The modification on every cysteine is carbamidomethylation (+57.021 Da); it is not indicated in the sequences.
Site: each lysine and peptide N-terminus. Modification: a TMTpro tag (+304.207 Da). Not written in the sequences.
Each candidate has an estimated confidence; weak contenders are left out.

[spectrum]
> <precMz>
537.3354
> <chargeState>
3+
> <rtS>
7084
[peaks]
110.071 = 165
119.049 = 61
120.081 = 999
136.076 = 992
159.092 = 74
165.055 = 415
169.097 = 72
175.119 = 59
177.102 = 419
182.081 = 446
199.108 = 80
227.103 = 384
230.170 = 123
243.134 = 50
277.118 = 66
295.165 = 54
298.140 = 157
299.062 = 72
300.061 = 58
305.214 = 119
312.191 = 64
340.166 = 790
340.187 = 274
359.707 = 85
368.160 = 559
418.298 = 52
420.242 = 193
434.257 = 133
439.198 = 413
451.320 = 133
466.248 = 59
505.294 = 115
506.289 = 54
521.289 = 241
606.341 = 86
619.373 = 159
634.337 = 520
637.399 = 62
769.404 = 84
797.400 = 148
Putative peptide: SGGLLQLWK (75%)
Matched peaks: 159.092 (W immonium), 305.214 (cleaved tag), 451.320 (y1), 506.289 (b3), 619.373 (b4), 637.399 (y2)

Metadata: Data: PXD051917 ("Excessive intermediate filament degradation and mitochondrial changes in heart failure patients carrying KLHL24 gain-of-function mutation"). The material is from Homo sapiens. The peptides come from proteins digested with trypsin. Fragmentation by HCD; spectra measured on Orbitrap Exploris 480.